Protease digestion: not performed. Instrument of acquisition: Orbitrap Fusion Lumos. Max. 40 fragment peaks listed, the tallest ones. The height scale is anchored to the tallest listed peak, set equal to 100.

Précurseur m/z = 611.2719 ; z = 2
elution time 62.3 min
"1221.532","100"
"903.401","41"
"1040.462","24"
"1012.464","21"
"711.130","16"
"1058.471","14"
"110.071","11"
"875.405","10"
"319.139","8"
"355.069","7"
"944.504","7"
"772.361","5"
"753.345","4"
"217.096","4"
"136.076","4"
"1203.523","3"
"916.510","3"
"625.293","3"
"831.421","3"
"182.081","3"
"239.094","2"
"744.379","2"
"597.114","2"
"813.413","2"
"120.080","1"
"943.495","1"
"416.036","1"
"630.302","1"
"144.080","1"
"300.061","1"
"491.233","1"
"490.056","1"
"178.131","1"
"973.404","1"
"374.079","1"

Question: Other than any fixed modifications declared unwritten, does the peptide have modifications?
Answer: Yes. On the peptide: cyclisation to pyroglutamate on the N-terminus.

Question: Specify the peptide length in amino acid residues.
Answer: Residue count: 9.

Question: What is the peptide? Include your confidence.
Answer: [Gln->pyro-Glu]-QELDRFMHY
Confidence: almost certain, 99%
Not ruled out: none

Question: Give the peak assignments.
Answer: 110.071 = imm(H) | 120.080 = imm(F) | 136.076 = imm(Y) | 182.081 = y1+ | 319.139 = y2+ | 491.233 = y7++ | 625.293 = b5+ | 753.345 = y5+ | 772.361 = b6+ | 875.405 = a7+ | 903.401 = b7+ | 1012.464 = a8+ | 1040.462 = b8+ | 1221.532 = precursor+

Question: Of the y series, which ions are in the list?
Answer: y1, y2, y5 and y7.

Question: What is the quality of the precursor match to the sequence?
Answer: With a calculated m/z of 611.2715, the error comes to +0.7 ppm.